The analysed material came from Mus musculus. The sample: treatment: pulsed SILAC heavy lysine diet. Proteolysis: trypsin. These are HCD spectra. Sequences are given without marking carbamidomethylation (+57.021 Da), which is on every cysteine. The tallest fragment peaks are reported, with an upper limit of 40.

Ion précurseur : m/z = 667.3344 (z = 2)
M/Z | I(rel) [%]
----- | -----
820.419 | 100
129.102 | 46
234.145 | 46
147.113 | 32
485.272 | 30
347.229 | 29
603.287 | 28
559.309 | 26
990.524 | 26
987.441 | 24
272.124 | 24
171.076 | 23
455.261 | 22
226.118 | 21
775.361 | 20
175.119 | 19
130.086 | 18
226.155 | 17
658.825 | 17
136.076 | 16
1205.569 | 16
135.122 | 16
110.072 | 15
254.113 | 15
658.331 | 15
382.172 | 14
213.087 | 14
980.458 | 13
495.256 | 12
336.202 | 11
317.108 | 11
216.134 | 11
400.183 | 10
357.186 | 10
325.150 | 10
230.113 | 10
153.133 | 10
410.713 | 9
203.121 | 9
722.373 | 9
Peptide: KPQEEYPDLSK (99%)
Formula: C59H92N14O21
Theoretical neutral mass: 1332.6561 Da
Explained intensity: 52%
Bond coverage: 8 of 10
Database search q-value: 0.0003
Species: Mus musculus
Neutral mass: 1332.654 Da
Residues the ladder does not order: P7-D8
Assigned peaks: 129.102 y1-H2O, 130.086 y1-NH3, 136.076 Y immonium, 147.113 y1, 213.087 internal PD, 216.134 y2-H2O, 226.118 internal PQ, 226.155 b2, 234.145 y2, 336.202 b3-H2O, 347.229 y3, 559.309 y5, 603.287 y10 2+, 658.331 parent-H2O 2+, 658.825 parent-NH3 2+, 722.373 y6, 775.361 b6, 980.458 y8, 987.441 b8, 1205.569 y10